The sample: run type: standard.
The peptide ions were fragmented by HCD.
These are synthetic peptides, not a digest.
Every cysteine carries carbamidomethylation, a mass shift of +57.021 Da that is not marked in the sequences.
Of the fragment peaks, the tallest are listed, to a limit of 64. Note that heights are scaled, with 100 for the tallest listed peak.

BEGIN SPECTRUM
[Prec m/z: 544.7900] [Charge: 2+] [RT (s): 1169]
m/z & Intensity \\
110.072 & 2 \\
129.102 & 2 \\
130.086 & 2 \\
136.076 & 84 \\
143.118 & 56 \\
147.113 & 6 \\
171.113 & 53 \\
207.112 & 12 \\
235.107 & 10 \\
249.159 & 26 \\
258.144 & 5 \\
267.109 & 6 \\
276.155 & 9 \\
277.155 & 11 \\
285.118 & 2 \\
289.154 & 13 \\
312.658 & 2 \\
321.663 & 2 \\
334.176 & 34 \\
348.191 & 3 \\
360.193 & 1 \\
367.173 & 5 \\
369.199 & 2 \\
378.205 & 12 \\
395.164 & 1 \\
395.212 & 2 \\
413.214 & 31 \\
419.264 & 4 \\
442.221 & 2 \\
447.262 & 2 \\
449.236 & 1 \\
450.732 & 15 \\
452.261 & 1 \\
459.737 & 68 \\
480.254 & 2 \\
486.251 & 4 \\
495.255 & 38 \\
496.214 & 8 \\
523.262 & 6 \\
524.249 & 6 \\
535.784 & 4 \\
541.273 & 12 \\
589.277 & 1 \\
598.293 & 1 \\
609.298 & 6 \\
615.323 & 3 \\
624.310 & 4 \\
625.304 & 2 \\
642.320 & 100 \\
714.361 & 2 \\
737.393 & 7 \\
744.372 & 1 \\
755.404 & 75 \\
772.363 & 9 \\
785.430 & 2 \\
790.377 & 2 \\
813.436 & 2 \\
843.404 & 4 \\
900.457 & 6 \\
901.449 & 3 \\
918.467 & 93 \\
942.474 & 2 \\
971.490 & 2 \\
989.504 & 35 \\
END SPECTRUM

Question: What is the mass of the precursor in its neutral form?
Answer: Neutral mass = 2 × (m/z − 1.00728) = 1087.565 Da.

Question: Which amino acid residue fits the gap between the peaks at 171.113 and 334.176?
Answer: Observed difference: 163.063. Matching residue: tyrosine (Y). Residue mass: 163.063.

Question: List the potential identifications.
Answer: VAYLTQHEK - very high, 99%

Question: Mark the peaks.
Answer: 110.072 is imm. H, 129.102 is y_1-H2O, 130.086 is y_1-NH3, 136.076 is imm. Y, 143.118 is a_2, 147.113 is y_1, 171.113 is b_2, 207.112 is internal-AY-CO, 235.107 is internal-AY, 249.159 is internal-YL-CO, 258.144 is y_2-H2O, 267.109 is internal-HE, 276.155 is y_2, 277.155 is internal-YL, 312.658 is y_5-H2O++, 321.663 is y_5++, 334.176 is b_3, 348.191 is internal-AYL, 367.173 is internal-TQH, 369.199 is y_6-H2O++, 378.205 is y_6++, 413.214 is y_3, 419.264 is a_4, 447.262 is b_4, 449.236 is internal-AYLT, 450.732 is y_7-H2O++, 459.737 is y_7++, 480.254 is internal-LTQH, 486.251 is y_8-H2O++, 495.255 is y_8++, 496.214 is internal-TQHE, 523.262 is y_4-H2O, 524.249 is y_4-NH3, 535.784 is precursor-H2O++, 541.273 is y_4, 624.310 is y_5-H2O, 642.320 is y_5, 737.393 is y_6-H2O, 755.404 is y_6, 900.457 is y_7-H2O, 901.449 is y_7-NH3, 918.467 is y_7, 942.474 is b_8, 971.490 is y_8-H2O, 989.504 is y_8

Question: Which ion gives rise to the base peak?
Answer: m/z 642.320 is identified as y_5, representing the last 5 residues (TQHEK), charge 1+.